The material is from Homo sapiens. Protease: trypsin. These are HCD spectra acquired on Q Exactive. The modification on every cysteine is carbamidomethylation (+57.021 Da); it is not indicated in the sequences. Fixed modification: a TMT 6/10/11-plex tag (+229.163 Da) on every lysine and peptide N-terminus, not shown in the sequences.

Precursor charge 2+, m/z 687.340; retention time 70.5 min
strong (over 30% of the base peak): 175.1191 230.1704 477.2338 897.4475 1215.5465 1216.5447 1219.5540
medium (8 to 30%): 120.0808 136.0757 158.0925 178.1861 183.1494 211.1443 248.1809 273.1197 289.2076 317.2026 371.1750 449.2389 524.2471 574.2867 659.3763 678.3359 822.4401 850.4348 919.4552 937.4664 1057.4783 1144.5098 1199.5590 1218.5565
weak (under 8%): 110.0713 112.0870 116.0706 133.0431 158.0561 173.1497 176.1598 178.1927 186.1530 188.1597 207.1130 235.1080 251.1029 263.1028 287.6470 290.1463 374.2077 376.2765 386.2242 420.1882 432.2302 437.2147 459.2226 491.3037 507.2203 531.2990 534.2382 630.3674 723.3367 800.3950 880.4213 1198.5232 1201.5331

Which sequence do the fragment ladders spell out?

The precursor, m/z 687.340 with charge state 2+, has neutral mass 1372.665 Da.

For the y series, read from the C-terminus and start from water plus a proton (19.018):
y1 175.1191: +156.1013 = R
y2 290.1463: +115.0272 = D
y3 437.2147: +147.0684 = F
y4 524.2471: +87.0324 = S
y6 800.3950: +276.1479 = a gap that may be L/I + Y (this step gives no order)
y7 897.4475: +97.0525 = P
y8 1057.4783: +160.0308 = C(+57.02)
Between the last y ion and the whole peptide (MH+): 316.19 = S with the terminal +229.16

b series, read from the N-terminus, beginning at a proton (1.007):
b1 317.2026: +316.1953 = S with the terminal +229.16
b2 477.2338: +160.0312 = C(+57.02)
b3 574.2867: +97.0529 = P
b5 850.4348: +276.1481 = a gap that may be L/I + Y (this step gives no order)
b6 937.4664: +87.0316 = S
b8 1199.5590: +262.0926 = a gap that may be D + F, or M + M (this step gives no order)
Going from the last b ion to the whole peptide (MH+ minus water): 156.10 = R

The steps fix SCP{276.1481}SFDR, where a mass stands for residues that they leave open.

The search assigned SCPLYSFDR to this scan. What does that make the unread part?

276.1481: LY, 276.147 by calculation
Peptide mass: 1372.665 Da (calculated).

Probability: 99%
Fragment matches:
112.09  Imm-R-NH3
120.08  Imm-F
133.04  Imm-C(cam)
136.08  Imm-Y
158.09  y_1-NH3
175.12  y_1
183.15  int PL-CO
207.11  int SF-CO
211.14  int PL
230.17  tag ion
235.11  int SF
251.10  int YS
263.10  int FD
273.12  y_2-NH3
289.21  a_1
290.15  y_2
317.20  b_1
371.18  int CPL
374.21  int PLY
420.19  y_3-NH3
437.21  y_3
449.24  a_2
459.22  b_2-H2O
477.23  b_2
507.22  y_4-NH3
524.25  y_4
534.24  int CPLY
574.29  b_3
678.34  precursor-H2O++
723.34  int PLYSFD
800.40  y_6
822.44  a_5
850.43  b_5
880.42  y_7-NH3
897.45  y_7
919.46  b_6-H2O
937.47  b_6
1057.48  y_8
1199.56  b_8